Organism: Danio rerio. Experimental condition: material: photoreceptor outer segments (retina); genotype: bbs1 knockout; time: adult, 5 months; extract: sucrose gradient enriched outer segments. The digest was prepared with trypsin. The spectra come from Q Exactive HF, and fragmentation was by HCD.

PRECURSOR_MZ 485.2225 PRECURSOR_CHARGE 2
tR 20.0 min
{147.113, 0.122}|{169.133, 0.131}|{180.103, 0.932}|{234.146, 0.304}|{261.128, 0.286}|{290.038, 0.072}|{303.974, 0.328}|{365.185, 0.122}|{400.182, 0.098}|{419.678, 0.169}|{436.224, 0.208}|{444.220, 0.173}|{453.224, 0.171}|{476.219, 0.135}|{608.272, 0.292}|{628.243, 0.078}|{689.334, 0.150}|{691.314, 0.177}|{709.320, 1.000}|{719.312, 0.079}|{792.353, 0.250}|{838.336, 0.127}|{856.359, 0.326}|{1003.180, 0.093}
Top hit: IM(ox)TGDAMSK, 99%
Mods: oxidation on M2
Matched intensity: 61%
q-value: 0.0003
From protein: Coactosin-like protein (cotl1, Q6PFT7)
Order taken from the database: G4-D5
Peak assignments:
{147.113, 0.122} "y1"|{169.133, 0.131} "unassigned"|{180.103, 0.932} "unassigned"|{234.146, 0.304} "y2"|{261.128, 0.286} "b2"|{290.038, 0.072} "unassigned"|{303.974, 0.328} "unassigned"|{365.185, 0.122} "y3"|{400.182, 0.098} "unassigned"|{419.678, 0.169} "y8-18^2+"|{436.224, 0.208} "y4"|{444.220, 0.173} "unassigned"|{453.224, 0.171} "parent-64^2+"|{476.219, 0.135} "parent-18^2+"|{608.272, 0.292} "y6"|{628.243, 0.078} "unassigned"|{689.334, 0.150} "unassigned"|{691.314, 0.177} "y7-18"|{709.320, 1.000} "y7"|{719.312, 0.079} "unassigned"|{792.353, 0.250} "y8-64"|{838.336, 0.127} "unassigned"|{856.359, 0.326} "y8"|{1003.180, 0.093} "unassigned"